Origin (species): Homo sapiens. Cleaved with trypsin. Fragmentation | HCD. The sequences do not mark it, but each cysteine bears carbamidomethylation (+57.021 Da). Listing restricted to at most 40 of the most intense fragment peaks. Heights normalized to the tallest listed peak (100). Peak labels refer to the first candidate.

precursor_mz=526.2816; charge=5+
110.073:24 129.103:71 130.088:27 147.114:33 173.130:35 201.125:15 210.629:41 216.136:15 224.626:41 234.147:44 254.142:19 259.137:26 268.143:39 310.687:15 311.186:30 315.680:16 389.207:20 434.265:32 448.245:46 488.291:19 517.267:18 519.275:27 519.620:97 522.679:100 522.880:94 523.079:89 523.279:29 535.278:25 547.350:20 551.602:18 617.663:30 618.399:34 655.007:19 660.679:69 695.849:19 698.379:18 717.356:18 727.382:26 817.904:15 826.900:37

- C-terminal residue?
  K = lysine.

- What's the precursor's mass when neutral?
  Taking the proton mass 1.00728 off the m/z and then multiplying by 5 gives 2626.372 Da.

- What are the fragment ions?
  y1	147.114
y2	234.147
y4	434.265
y5	547.350
y16 3+	617.663
y17 3+	660.679
y18 3+	698.379
y19 3+	727.382
b3	311.186
b4	448.245
b4 2+	224.626
b5	535.278
b5 2+	268.143
b7 2+	389.207
b12 2+	695.849
b14 2+	826.900
b14 3+	551.602
y1-H2O	129.103
y1-NH3	130.088
y2-H2O	216.136
b5-H2O	517.267
b5-H2O 2+	259.137
b6-H2O 2+	315.680
parent-H2O 5+	522.679
parent-NH3 5+	522.880
int(SL-CO)	173.130
int(SL)	201.125
imm(H)	110.073
parent-NH3 5+ isotope	523.079
parent-NH3 5+ 2nd isotope	523.279

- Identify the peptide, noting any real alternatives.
  RPGHSLEAEREQFDKTQAISISK, probability 99%

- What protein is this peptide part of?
  Huntingtin-interacting protein 1-related protein (HIP1R, O75146), residues 15 to 37.

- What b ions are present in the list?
  b3, b4, b5, b7, b12 and b14.

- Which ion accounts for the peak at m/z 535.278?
  The m/z 535.278 peak is b5, meaning the first 5 residues (RPGHS), charge 1+.

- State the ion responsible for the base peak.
  The m/z 522.679 peak is parent-H2O 5+, meaning the whole peptide after loss of water.